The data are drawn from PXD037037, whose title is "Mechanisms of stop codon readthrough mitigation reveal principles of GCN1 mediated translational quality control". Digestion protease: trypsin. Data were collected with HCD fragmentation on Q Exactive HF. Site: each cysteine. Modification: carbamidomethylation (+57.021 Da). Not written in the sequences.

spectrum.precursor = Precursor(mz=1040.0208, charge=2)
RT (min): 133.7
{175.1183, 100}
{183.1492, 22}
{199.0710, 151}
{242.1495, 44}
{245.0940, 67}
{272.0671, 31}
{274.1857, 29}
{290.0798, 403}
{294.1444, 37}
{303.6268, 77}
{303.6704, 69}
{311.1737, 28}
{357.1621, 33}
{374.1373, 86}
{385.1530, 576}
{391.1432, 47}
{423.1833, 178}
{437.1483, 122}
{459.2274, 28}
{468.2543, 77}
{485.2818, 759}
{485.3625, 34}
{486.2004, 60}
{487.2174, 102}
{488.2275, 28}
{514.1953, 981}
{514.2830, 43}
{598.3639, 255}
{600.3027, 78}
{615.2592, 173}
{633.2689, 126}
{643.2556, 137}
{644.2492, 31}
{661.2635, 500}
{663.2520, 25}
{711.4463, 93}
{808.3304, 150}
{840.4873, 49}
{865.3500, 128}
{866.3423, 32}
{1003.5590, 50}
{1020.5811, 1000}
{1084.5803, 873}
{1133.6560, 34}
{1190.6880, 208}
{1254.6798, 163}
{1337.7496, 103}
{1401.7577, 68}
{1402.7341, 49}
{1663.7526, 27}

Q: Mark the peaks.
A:
175.1183 y1 +R
274.1857 y2 +V
485.2818 y4 +PN
598.3639 y5 +L
711.4463 y6 +I
840.4873 y7 +E
1084.5803 y9 +PM[Oxidation]
1254.6798 y11 +GI
1401.7577 y12 +F
242.1495 b2 +QL
468.2543 y4-17
1020.5811 y9-64
1133.6560 y10-64
1190.6880 y11-64
1337.7496 y12-64
385.1530 b3-17
514.1953 b4-17
661.2635 b5-17
808.3304 b6-17
865.3500 b7-17
245.0940 internal-PM[Oxidation]
272.0671 internal-CE-18
290.0798 internal-CE
374.1373 internal-PM[Oxidation]E
437.1483 internal-CEF
487.2174 internal-IPM[Oxidation]E
600.3027 internal-PM[Oxidation]EIL

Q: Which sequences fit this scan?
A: QLCEFFGIPM[Oxidation]EILPNVR
Posterior probability: 0.99

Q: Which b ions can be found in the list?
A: b2.